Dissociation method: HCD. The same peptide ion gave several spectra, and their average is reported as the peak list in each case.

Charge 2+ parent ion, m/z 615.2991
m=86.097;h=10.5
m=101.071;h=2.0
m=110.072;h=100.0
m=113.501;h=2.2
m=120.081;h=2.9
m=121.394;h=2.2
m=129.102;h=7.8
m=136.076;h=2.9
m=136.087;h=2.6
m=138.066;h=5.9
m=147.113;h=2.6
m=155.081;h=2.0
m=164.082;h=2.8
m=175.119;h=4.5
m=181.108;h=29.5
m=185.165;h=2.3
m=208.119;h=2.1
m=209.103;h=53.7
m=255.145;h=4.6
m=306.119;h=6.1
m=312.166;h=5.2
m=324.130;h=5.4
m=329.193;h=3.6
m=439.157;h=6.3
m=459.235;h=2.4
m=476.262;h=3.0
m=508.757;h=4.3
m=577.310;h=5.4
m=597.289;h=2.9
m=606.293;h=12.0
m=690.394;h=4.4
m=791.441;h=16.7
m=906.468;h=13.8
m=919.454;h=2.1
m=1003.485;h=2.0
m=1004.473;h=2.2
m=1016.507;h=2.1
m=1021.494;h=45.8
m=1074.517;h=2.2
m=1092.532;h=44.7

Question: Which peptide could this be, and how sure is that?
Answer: HADN[Deamidated]TLTFGPR, 99%

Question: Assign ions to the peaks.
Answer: {"175.119": "y1", "329.193": "y3", "476.262": "y4", "577.310": "y5", "690.394": "y6", "791.441": "y7", "906.468": "y8", "1021.494": "y9", "1092.532": "y10", "209.103": "b2", "324.130": "b3", "439.157": "b4", "255.145": "y2-NH3", "312.166": "y3-NH3", "459.235": "y4-NH3", "1003.485": "y9-H2O", "1004.473": "y9-NH3", "1074.517": "y10-H2O", "306.119": "b3-H2O", "181.108": "a2", "606.293": "precursor-H2O^2", "155.081": "internal GP", "86.097": "imm L/I", "110.072": "imm H", "120.081": "imm F"}

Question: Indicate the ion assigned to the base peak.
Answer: m/z 110.072 is imm H: the immonium ion of histidine.

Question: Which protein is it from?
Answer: Large ribosomal subunit protein uL6 (rplF, P0AG55), residues 45 to 55.

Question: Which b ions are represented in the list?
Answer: b2, b3 and b4.